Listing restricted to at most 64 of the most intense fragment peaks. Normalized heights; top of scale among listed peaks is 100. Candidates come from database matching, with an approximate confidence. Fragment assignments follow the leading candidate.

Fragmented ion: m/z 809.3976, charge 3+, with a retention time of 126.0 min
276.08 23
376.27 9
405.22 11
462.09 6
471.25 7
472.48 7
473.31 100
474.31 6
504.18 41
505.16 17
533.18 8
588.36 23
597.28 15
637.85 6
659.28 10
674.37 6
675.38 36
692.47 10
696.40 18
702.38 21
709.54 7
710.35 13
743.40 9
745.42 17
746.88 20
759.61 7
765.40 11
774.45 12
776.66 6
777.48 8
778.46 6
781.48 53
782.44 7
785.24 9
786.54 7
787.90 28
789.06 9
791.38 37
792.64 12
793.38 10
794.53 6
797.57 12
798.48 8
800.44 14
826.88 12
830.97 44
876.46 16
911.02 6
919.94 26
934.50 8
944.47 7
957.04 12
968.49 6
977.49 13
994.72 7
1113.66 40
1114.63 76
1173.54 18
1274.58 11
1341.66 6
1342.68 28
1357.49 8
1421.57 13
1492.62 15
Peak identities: 376.27 -> y1 +K[TMT6plex]; 473.31 -> y2 +P; 588.36 -> y3 +D; 675.38 -> y4 +S; 774.45 -> y5 +V; 934.50 -> y6 +C[Carbamidomethyl]; 1114.63 -> y18++; 597.28 -> b6; 1173.54 -> b11; 1274.58 -> b12 +T; 637.85 -> b12++; 1421.57 -> b13 +F; 1492.62 -> b14 +A; 746.88 -> b14++; 826.88 -> b15++ +C[Carbamidomethyl]; 876.46 -> b16++ +V; 919.94 -> b17++ +S; 977.49 -> b18++ +D; 702.38 -> b13-H2O++; 911.02 -> b17-H2O++; 968.49 -> b18-H2O++; 474.31 -> y2 isotope
Call: TPAEVVSTC[Carbamidomethyl]DITFAC[Carbamidomethyl]VSDPK[TMT6plex] (very high, 99%)
Modified residues: carbamidomethylation on C9, carbamidomethylation on C15 and a TMT 6/10/11-plex tag on K20
Elemental formula: C101[13C]4H169N24[15N]O36S2
Calculated mass: 2425.1708 Da
Share of listed intensity explained: 43%
Bond coverage: 11 of 19
Organism: Homo sapiens

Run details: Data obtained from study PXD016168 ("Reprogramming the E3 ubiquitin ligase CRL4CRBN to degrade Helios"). Taxon: Homo sapiens. Sample conditions: run type: fraction series; strain: Jurkat; material: cells; health: T-cell acute lymphoblastic leukemia cell line; time: 4 hours; tmt channels: vehicle (DMSO) x3, ALV1 1 µM, ALV2 1 µM; fraction: 5. The protein sample was treated with trypsin for digestion. Recorded with CID fragmentation (instrument: Orbitrap Fusion Lumos). The fragment scans are low resolution (about ±0.5 m/z).